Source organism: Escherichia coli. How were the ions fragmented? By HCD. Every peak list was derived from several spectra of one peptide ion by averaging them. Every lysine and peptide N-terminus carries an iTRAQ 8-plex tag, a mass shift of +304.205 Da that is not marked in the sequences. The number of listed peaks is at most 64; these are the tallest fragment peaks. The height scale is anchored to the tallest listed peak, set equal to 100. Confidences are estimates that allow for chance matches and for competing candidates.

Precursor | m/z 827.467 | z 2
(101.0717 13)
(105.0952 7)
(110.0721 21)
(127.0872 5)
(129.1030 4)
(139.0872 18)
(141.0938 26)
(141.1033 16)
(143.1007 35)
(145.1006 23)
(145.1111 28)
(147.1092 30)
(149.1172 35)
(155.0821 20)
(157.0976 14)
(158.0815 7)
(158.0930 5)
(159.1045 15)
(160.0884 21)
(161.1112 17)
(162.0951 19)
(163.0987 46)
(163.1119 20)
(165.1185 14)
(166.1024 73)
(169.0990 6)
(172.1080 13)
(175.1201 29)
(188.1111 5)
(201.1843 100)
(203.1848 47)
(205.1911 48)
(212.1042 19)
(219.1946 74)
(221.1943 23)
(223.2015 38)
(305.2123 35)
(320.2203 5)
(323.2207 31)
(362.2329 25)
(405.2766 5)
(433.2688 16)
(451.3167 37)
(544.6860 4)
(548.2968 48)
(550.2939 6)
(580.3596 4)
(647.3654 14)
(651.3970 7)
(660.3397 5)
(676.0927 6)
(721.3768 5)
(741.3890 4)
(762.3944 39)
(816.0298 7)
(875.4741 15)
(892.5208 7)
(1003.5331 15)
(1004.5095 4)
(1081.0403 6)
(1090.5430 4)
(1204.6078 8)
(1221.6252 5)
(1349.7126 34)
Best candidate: GADVDLQAEK (99%)
Mods: only the fixed ones; Elemental formula: C57[13C]14H120N18[15N]2O24; Theoretical neutral mass: 1652.9195 Da; Bond coverage: 9 of 9; Residues whose order the peaks leave open: none
Peak assignments: 101.0717 [imm. Q]; 305.2123 [whole tag]; 362.2329 [b1]; 405.2766 [a2]; 433.2688 [b2]; 451.3167 [y1]; 548.2968 [b3]; 580.3596 [y2]; 647.3654 [b4]; 651.3970 [y3]; 762.3944 [b5]; 875.4741 [b6]; 1003.5331 [b7]